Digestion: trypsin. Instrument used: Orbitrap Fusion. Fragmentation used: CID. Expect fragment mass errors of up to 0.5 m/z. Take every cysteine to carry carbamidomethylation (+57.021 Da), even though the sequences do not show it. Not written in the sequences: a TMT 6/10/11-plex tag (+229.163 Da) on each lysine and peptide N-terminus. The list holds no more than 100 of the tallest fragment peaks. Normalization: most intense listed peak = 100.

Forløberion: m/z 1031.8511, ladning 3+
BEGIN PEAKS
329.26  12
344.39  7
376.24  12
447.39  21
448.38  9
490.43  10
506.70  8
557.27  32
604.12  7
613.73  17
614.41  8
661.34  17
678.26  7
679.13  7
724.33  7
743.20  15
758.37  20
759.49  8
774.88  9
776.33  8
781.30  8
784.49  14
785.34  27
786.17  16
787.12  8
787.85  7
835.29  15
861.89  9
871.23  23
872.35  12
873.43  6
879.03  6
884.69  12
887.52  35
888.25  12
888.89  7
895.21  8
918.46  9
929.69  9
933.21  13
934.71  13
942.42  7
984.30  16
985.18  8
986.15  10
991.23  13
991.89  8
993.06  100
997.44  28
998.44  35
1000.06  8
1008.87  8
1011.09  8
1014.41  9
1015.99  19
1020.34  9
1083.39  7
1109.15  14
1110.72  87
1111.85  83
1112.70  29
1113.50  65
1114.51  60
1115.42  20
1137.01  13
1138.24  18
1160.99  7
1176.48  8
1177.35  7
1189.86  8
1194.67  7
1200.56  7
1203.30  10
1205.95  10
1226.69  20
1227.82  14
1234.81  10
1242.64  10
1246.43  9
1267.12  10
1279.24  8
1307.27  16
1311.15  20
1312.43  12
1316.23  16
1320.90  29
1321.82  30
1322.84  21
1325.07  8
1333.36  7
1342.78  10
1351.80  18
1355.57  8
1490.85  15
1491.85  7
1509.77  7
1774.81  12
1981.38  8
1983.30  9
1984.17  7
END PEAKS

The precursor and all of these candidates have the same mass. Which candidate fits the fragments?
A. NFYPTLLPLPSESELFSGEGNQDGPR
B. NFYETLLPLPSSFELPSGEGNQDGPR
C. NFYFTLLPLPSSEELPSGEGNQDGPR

Chosen: B (NFYETLLPLPSSFELPSGEGNQDGPR). Matched fragment ions of the b and y series: 7 for A, 19 for B and 15 for C.

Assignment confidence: secure, 99%
Annotation:
mz,ion
1110.72,b7
1113.50,y11
998.44,y10-18
887.52,y17(2+)
557.27,y11(2+)
1321.82,b9 M+1
1320.90,b9
997.44,b6
1226.69,y12
743.20,y7 or y14-18(2+)
1227.82,y12 M+1
991.23,b15(2+)
934.71,b14(2+)
329.26,y3
929.69,y9
1176.48,b19(2+)
1355.57,y13
1189.86,b8-18
1083.39,b17(2+)
678.26,y13(2+)
344.39,b1